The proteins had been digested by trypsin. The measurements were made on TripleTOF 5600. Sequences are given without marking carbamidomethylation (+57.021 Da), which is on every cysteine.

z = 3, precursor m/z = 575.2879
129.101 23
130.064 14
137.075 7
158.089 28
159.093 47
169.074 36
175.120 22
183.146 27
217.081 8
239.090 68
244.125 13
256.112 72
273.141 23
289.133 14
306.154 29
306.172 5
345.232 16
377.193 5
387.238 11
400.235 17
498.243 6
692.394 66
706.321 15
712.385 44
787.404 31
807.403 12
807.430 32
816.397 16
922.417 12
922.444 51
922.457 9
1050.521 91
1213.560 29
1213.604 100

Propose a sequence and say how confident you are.
NWPIYKDDTTIAMR
Posterior probability: 99%

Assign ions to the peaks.
158.089 is y1-NH3 | 159.093 is imm W | 175.120 is y1 | 217.081 is internal DT | 244.125 is internal KD | 273.141 is a2 | 289.133 is y2-NH3 | 306.154 is y2 | 377.193 is y3 | 692.394 is y6 | 712.385 is y12 2+ | 807.403 is y7 | 922.417 is y8 | 1050.521 is y9 | 1213.604 is y10

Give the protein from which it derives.
Alpha-amylase (amyA, A2QL05), residues 404 to 417.

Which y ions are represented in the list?
y1, y2, y3, y6, y7, y8, y9, y10 and y12.

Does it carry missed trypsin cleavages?
The enzyme failed to cut after K6, giving a count of 1.